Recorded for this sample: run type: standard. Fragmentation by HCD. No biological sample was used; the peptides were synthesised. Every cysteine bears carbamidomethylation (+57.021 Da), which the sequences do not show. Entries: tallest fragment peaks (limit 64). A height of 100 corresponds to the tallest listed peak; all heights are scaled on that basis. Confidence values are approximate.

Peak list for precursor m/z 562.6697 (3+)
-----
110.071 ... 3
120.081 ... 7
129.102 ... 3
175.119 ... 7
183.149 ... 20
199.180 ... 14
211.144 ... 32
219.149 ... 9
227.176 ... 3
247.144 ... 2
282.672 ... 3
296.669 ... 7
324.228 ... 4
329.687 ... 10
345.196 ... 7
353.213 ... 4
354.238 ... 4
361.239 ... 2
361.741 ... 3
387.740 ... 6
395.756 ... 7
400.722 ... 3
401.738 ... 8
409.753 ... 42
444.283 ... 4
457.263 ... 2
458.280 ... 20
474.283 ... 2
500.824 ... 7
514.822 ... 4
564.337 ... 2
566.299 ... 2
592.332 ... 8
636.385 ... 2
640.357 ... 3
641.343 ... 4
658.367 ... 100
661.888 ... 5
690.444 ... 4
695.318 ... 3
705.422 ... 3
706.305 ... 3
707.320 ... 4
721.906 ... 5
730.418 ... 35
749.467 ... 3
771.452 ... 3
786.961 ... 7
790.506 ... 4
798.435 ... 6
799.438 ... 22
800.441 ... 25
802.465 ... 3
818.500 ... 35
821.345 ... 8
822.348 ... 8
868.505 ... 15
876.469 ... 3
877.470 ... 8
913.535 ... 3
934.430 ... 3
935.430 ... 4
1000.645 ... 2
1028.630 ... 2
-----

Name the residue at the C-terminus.
R, arginine.

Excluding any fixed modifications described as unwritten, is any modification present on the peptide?
No, none to report.

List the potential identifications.
LLHRLGQPLPSWLR - near certain, 99%

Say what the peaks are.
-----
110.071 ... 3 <imm. H>
120.081 ... 7 <?>
129.102 ... 3 <?>
175.119 ... 7 <y(1)+>
183.149 ... 20 <internal PL-CO>
199.180 ... 14 <a(2)+>
211.144 ... 32 <internal PL>
219.149 ... 9 <?>
227.176 ... 3 <b(2)+>
247.144 ... 2 <?>
282.672 ... 3 <?>
296.669 ... 7 <?>
324.228 ... 4 <?>
329.687 ... 10 <y(5)++>
345.196 ... 7 <?>
353.213 ... 4 <?>
354.238 ... 4 <?>
361.239 ... 2 <?>
361.741 ... 3 <?>
387.740 ... 6 <?>
395.756 ... 7 <?>
400.722 ... 3 <?>
401.738 ... 8 <?>
409.753 ... 42 <b(7)++>
444.283 ... 4 <?>
457.263 ... 2 <?>
458.280 ... 20 <b(8)++>
474.283 ... 2 <y(3)+>
500.824 ... 7 <?>
514.822 ... 4 <b(9)++>
564.337 ... 2 <?>
566.299 ... 2 <?>
592.332 ... 8 <?>
636.385 ... 2 <?>
640.357 ... 3 <y(5)-H2O+>
641.343 ... 4 <y(5)-NH3+>
658.367 ... 100 <y(5)+>
661.888 ... 5 <y(11)++>
690.444 ... 4 <b(6)+>
695.318 ... 3 <?>
705.422 ... 3 <?>
706.305 ... 3 <?>
707.320 ... 4 <?>
721.906 ... 5 <y(12)-NH3++>
730.418 ... 35 <y(12)++>
749.467 ... 3 <?>
771.452 ... 3 <y(6)+>
786.961 ... 7 <y(13)++>
790.506 ... 4 <a(7)+>
798.435 ... 6 <?>
799.438 ... 22 <?>
800.441 ... 25 <?>
802.465 ... 3 <?>
818.500 ... 35 <b(7)+>
821.345 ... 8 <?>
822.348 ... 8 <?>
868.505 ... 15 <y(7)+>
876.469 ... 3 <?>
877.470 ... 8 <?>
913.535 ... 3 <?>
934.430 ... 3 <?>
935.430 ... 4 <?>
1000.645 ... 2 <a(9)+>
1028.630 ... 2 <b(9)+>
-----